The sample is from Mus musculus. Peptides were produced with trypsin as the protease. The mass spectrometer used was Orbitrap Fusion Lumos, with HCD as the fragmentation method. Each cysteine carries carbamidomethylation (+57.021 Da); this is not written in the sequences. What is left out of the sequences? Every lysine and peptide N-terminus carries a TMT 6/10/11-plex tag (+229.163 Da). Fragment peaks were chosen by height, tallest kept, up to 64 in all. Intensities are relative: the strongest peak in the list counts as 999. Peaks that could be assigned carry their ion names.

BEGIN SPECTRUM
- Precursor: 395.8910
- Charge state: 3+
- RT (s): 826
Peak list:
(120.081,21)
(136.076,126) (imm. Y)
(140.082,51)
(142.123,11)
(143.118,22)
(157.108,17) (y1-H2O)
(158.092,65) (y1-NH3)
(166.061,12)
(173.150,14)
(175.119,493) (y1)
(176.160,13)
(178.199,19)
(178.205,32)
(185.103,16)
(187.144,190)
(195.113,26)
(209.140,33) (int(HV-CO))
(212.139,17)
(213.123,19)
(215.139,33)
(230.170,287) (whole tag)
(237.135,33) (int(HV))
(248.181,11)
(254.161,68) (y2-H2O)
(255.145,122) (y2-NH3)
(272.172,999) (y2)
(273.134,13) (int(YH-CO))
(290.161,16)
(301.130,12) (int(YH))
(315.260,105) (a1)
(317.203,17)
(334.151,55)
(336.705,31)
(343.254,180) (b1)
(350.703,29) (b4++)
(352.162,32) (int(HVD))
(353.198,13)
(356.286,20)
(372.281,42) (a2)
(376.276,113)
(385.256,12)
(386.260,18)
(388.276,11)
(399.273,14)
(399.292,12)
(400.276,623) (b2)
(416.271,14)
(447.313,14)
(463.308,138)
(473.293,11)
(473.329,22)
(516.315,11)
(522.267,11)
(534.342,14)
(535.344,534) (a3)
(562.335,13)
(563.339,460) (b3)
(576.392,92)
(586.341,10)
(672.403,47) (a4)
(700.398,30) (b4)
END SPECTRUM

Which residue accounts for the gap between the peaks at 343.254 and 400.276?
The difference is 57.022, which corresponds to glycine (G), residue mass 57.021.

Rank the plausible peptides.
LGYHVDPR
Reliability: very likely, 95%
Next best: n/a

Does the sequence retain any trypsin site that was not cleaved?
No.